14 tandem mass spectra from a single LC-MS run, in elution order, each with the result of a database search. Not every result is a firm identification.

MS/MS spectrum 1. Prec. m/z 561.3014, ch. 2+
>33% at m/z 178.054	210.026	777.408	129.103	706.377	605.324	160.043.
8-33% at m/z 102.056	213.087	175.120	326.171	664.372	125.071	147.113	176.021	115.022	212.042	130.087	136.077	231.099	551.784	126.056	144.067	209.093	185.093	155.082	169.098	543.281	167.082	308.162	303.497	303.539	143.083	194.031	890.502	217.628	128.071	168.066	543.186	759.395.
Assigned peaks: 147.113: y1 +K, 605.324: y7, 706.377: y8 +T, 777.408: y9 +A, 890.502: y10 +I, 231.099: b2 +ET, 129.103: y1-H2O, 130.087: y1-NH3, 759.395: y9-H2O, 213.087: b2-H2O, 326.171: b3-H2O, 102.056: a1, 551.784: precursor-H2O++
ID: ETIATGTASAAK selected as M+1
How sure: 0.90
Other contenders: -
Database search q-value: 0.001

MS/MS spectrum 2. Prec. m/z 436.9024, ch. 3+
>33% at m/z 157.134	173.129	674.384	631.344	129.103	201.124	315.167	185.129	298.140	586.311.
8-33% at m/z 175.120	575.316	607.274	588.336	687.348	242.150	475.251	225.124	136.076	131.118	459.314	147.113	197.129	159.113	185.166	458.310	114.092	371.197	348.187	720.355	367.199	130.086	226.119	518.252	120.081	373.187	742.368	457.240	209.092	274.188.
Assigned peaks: 147.113: y1 +K, 475.251: y4 +EQA, 588.336: y5 +I, 607.274: b5, 720.355: b6 +I, 129.103: y1-H2O, 130.086: y1-NH3, 201.124: y2-NH3, 457.240: y4-H2O, 136.076: imm Y
ID: KEAYDIIEQAK selected as M+1
How sure: 0.90
Other contenders: -
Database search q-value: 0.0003

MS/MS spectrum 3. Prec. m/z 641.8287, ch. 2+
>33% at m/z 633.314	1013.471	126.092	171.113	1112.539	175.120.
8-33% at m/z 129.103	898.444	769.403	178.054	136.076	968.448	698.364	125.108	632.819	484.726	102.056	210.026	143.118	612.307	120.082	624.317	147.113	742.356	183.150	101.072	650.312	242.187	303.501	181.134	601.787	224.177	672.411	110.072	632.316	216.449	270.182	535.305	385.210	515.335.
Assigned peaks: 175.120: y1 +R, 535.305: y4 +NFV, 698.364: y5 +Y, 769.403: y6 +A, 898.444: y7 +E, 1013.471: y8 +D, 1112.539: y9 +V, 171.113: b1 +[Acetyl]-K, 270.182: b2 +V, 385.210: b3 +D, 143.118: a1, 242.187: a2, 632.819: precursor-H2O++, 633.314: precursor-NH3++, 102.056: imm E, 120.082: imm F, 136.076: imm Y
ID: [Acetyl]-KVDEAYNFVR
How sure: 0.90
Other contenders: -
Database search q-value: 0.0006

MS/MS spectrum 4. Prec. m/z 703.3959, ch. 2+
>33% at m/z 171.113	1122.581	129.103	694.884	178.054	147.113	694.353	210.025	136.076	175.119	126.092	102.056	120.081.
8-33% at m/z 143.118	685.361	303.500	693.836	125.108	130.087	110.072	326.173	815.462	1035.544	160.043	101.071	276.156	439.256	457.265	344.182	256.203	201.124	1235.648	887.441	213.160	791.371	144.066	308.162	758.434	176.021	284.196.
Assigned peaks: 147.113: y1 +K, 276.156: y2 +E, 758.434: y6, 815.462: y7 +G, 1035.544: y9 +GY, 1122.581: y10 +S, 1235.648: y11 +I, 171.113: b1 +[Acetyl]-K, 284.196: b2 +I, 129.103: y1-H2O, 130.087: y1-NH3, 887.441: b8-NH3, 143.118: a1, 256.203: a2, 694.884: precursor-NH3++, 201.124: internal IS, 101.071: imm Q, 102.056: imm E, 136.076: imm Y
ID: [Acetyl]-KISGYGQQLLEK
How sure: 0.90
Other contenders: -
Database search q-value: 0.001

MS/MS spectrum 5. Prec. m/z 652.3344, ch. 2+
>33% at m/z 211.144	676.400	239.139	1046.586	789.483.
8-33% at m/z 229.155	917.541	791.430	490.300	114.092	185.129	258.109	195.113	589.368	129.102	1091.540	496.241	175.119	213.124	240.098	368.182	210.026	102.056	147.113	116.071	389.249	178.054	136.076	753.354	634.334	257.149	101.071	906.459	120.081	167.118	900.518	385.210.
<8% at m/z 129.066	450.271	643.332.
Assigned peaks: 147.113: y1 +K, 791.430: y7, 906.459: y8 +D, 1091.540: y10 +GQ, 213.124: b2 +[Acetyl]-VA, 129.102: y1-H2O, 195.113: b2-H2O, 114.092: a1, 185.129: a2, 643.332: precursor-H2O++, 101.071: imm Q, 102.056: imm E, 136.076: imm Y
ID: [Acetyl]-VAGQDPAAYIEK
How sure: 0.35
Other contenders: -

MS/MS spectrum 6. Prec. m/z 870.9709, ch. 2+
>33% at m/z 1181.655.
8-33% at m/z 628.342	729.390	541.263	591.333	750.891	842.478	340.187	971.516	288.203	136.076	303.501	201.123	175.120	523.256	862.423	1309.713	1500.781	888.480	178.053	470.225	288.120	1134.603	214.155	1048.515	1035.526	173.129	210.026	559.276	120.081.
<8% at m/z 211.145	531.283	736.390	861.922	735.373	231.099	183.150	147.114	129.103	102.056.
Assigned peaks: 175.120: y1 +R, 628.342: y5, 729.390: y6 +T, 842.478: y7 +I, 971.516: y8 +E, 1181.655: y10 +PL, 591.333: y10++, 1309.713: y12 +GA, 201.123: b2 +SL, 559.276: b6, 470.225: b5-H2O, 541.263: b6-H2O, 173.129: a2, 183.150: internal PL-CO, 211.145: internal PL, 231.099: internal TE, 288.120: internal TEG, 340.187: internal PLE, 102.056: imm E
ID: SLTEGAPLEITPEQVR selected as M+1
How sure: 0.99
Other contenders: -
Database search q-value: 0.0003

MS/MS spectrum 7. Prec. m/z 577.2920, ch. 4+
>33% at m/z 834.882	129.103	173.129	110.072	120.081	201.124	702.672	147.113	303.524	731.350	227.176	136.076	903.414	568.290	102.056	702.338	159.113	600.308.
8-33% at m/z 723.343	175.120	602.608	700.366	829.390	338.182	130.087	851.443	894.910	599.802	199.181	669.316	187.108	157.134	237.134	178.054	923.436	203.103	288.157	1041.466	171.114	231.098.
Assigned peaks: 147.113: y1 +K, 723.343: y5, 851.443: y6 +K, 599.802: y9++ +EAF, 834.882: y13++, 903.414: y14++ +H, 602.608: y14+++, 669.316: y16+++ +TV, 702.338: y17+++ +V, 731.350: y18+++ +S, 201.124: b2 +LS, 129.103: y1-H2O, 130.087: y1-NH3, 173.129: a2, 159.113: internal SV-CO, 187.108: internal SV, 237.134: internal VH, 288.157: internal SVT, 338.182: internal TVH, 102.056: imm E, 110.072: imm H, 120.081: imm F, 600.308: y9++ isotope, 702.672: y17+++ isotope
ID: LSVTVHPEDEEAFKFWNEK selected as M+1
How sure: 0.90
Other contenders: -
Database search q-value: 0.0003

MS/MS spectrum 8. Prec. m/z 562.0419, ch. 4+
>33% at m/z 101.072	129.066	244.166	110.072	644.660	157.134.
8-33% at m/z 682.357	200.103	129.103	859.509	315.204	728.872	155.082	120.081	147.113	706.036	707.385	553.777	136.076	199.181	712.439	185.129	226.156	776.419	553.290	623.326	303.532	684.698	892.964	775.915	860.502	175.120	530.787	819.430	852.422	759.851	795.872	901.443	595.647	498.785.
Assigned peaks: 147.113: y1 +K, 244.166: y2 +P, 315.204: y3 +A, 712.439: y7, 859.509: y8 +F, 498.785: y9++ +H, 707.385: y13++, 775.915: y14++ +H, 819.430: y15++ +S, 892.964: y16++ +F, 595.647: y16+++, 644.660: y17+++ +M[Oxidation], 682.357: y18+++ +L, 706.036: y19+++ +A, 129.066: b2 +GA, 200.103: b3 +A, 129.103: y1-H2O, 226.156: y2-H2O, 101.072: a2, 157.134: internal AL-CO, 185.129: internal AL, 110.072: imm H, 120.081: imm F, 776.419: y14++ isotope
ID: GAALM[Oxidation]FSHGFNVHFGQIVAPK selected as M+1
How sure: 0.99
Other contenders: -
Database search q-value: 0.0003

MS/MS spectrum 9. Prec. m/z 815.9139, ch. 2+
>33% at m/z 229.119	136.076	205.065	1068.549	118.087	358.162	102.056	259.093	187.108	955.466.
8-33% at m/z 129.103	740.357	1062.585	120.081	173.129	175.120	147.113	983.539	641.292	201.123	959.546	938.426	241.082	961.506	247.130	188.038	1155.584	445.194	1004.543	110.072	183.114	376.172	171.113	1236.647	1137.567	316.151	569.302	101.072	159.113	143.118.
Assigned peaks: 118.087: y1 +V, 247.130: y2 +E, 376.172: y3 +E, 205.065: b2 +GM[Oxidation], 955.466: b9, 1068.549: b10 +I, 1155.584: b11 +S, 229.119: y2-H2O, 358.162: y3-H2O, 1137.567: b11-H2O, 1236.647: b12-H2O, 159.113: internal VS-CO, 173.129: internal TV-CO, 183.114: internal TV-H2O, 187.108: internal VS, 201.123: internal TV, 241.082: internal EE-H2O, 259.093: internal EE, 316.151: internal SVE, 445.194: internal SVEE, 102.056: imm E, 110.072: imm H
ID: GM[Oxidation]VNTVSHLISVEEV selected as M+1
How sure: 0.99
Other contenders: -
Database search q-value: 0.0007

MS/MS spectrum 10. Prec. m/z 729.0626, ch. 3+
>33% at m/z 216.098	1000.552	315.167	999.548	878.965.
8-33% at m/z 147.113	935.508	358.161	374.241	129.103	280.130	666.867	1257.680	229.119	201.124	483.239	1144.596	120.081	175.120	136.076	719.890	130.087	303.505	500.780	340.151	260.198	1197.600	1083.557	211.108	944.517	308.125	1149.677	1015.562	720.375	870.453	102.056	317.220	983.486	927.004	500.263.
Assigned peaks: 175.120: y1 +R, 944.517: y8, 1015.562: y9 +A, 1144.596: y10 +E, 1257.680: y11 +I, 878.965: y16++, 935.508: y17++ +L, 216.098: b2 +TN, 315.167: b3 +V, 870.453: y16-NH3++, 927.004: y17-NH3++, 102.056: imm E
ID: TNVLGTQNVIEAAIENKVDR selected as M+1
How sure: 0.90
Other contenders: -
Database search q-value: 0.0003

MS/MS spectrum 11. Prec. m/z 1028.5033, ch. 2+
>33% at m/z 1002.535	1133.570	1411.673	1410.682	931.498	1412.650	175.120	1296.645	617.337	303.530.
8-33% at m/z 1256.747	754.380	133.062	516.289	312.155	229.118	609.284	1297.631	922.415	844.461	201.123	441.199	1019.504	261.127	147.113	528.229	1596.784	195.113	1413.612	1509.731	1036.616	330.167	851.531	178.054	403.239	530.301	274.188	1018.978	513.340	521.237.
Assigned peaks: 175.120: y1 +R, 274.188: y2 +V, 516.289: y4 +NQ, 617.337: y5 +T, 844.461: y7 +NL, 931.498: y8 +S, 1002.535: y9 +A, 1133.570: y10 +M, 1296.645: y11 +Y, 1410.682: y12 +N, 1596.784: y14 +SV, 229.118: b2 +DL, 330.167: b3 +T, 922.415: b8, 312.155: b3-H2O, 441.199: b4-H2O, 528.229: b5-H2O, 201.123: a2, 1018.978: precursor-H2O++
ID: DLTESVNYMASNLTNQVR selected as M+1
How sure: 0.99
Other contenders: -
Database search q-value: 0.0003

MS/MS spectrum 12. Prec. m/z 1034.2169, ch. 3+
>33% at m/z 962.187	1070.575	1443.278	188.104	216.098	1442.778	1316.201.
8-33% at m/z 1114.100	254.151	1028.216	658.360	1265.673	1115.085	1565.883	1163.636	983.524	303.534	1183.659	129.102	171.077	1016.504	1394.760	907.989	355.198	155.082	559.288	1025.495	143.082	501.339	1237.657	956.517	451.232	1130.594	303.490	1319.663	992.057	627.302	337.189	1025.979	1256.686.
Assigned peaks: 501.339: y4, 1070.575: y9, 1183.659: y10 +L, 1565.883: y14, 1114.100: y22++, 1163.636: y23++ +V, 1265.673: y25++ +GF, 1316.201: y26++ +T, 1442.778: y29++ +PGV, 962.187: y29+++, 216.098: b2 +NT, 627.302: b7, 129.102: y1-H2O, 1256.686: y25-H2O++, 451.232: b5-H2O, 188.104: a2, 1028.216: precursor-NH3+++, 155.082: internal PG, 254.151: internal PGV, 355.198: internal TPGV, 559.288: internal PGVTGF, 1443.278: y29++ isotope
ID: NTPGVTGFVGSTGSGSKPTALLPEEVDQILK selected as M+1
How sure: 0.90
Other contenders: -
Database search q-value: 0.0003

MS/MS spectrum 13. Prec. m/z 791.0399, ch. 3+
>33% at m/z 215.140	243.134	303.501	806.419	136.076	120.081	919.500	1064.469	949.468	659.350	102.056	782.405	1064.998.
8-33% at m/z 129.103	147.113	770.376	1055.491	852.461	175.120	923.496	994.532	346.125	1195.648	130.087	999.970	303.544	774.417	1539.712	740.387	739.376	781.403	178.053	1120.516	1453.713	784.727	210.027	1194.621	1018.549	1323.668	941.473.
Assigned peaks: 147.113: y1 +K, 739.376: y6, 852.461: y7 +L, 923.496: y8 +A, 994.532: y9 +A, 1194.621: y11 +AE, 1323.668: y12 +E, 1539.712: y14 +SE, 770.376: y14++, 243.134: b2 +IE, 129.103: y1-H2O, 130.087: y1-NH3, 1055.491: y19-NH3++, 215.140: a2, 346.125: internal TED, 102.056: imm E, 120.081: imm F
ID: IEETEDISEEAEAALMEFGKK selected as M+2
How sure: 0.90
Other contenders: -
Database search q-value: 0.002

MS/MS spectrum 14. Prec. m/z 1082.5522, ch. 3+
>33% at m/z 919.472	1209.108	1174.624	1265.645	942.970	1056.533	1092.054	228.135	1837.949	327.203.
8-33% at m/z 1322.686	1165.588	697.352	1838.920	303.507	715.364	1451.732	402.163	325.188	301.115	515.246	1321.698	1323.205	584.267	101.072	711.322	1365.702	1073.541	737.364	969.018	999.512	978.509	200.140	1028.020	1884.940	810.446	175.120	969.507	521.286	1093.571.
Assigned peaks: 175.120: y1 +R, 521.286: y4 +AFQ, 737.364: y6 +SE, 978.509: y9 +AAV, 1174.624: y11 +PV, 1321.698: y12 +F, 1884.940: y17, 942.970: y17++, 999.512: y18++ +L, 1028.020: y19++ +G, 1056.533: y20++ +G, 1092.054: y21++ +A, 1165.588: y22++ +F, 1209.108: y23++ +S, 1265.645: y24++ +I, 1365.702: y26++ +SI, 1451.732: y28++ +GD, 515.246: b5, 715.364: b7 +SI, 325.188: b3-H2O, 584.267: b6-H2O, 697.352: b7-H2O, 810.446: b8-H2O, 228.135: internal GGL, 301.115: internal QGD, 402.163: internal TQGD, 101.072: imm Q
ID: LTQGDSIISFAGGLPAEEHFPVAAVSEAFQR selected as M+1
How sure: 0.99
Other contenders: -
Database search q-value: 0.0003

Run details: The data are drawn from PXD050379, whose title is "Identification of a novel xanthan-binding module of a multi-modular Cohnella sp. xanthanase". organism=Cohnella sp. A xanthan-degrading Cohnella sp. isolate from spoiled food thickener was grown on LB, glucose mineral medium or xanthan mineral medium. Culture supernatant secretomes (three biological replicates per medium) were compared by label-free proteomics to find xanthan-induced enzymes, leading to the xanthanase CspXan9 and its novel CBM66 xanthan-binding module. The sample: strain: 56 VKM B-36720; genome: JAZDQE000000000; material: culture supernatant (secretome); extract: in-gel tryptic digest. Peptides were generated by digestion with trypsin. The instrument was Q Exactive HF, and the fragmentation method was HCD.